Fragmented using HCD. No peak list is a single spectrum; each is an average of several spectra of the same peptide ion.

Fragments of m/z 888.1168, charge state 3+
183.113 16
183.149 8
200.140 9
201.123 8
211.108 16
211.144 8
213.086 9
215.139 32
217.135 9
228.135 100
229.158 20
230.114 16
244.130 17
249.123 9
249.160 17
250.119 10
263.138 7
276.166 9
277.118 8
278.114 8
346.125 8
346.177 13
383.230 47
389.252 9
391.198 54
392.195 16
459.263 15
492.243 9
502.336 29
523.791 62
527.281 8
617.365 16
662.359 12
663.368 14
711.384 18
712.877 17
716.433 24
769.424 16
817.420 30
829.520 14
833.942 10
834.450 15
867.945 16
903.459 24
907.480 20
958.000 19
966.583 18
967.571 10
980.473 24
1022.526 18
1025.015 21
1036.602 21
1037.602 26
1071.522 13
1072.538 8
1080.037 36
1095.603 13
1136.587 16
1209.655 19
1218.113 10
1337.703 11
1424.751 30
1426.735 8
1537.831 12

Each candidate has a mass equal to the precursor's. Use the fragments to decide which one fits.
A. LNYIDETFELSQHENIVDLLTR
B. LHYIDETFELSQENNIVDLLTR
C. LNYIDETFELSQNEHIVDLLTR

The answer is C. Totals of matched b and y ions: 21 for A, 7 for B and 23 for C.

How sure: secure
Fragment annotation: {"y2 +TR": 276.166, "y3 +L": 389.252, "y4 +L": 502.336, "y5 +D": 617.365, "y6 +V": 716.433, "y7 +I": 829.520, "y8 +H": 966.583, "y9 +E": 1095.603, "y10 +N": 1209.655, "y11 +Q": 1337.703, "y12 +S": 1424.751, "y12^2+": 712.877, "y13 +L": 1537.831, "y13^2+": 769.424, "y14^2+ +E": 833.942, "y15^2+ +F": 907.480, "y16^2+ +T": 958.000, "y17^2+ +E": 1022.526, "y18^2+ +D": 1080.037, "y19^2+ +I": 1136.587, "y20^2+ +Y": 1218.113, "b2 +LN": 228.135, "b3 +Y": 391.198, "y18-NH3^2+": 1071.522, "b2-NH3": 211.108, "a2": 200.140, "int. LS-H2O": 183.113, "int. LS": 201.123, "int. LT": 215.139, "int. TF": 249.123, "int. NY-CO": 250.119, "int. FE": 277.118, "int. NY": 278.114, "int. DET": 346.125, "b3 iso1": 392.195, "y14^2+ iso1": 834.450, "y8 iso1": 967.571}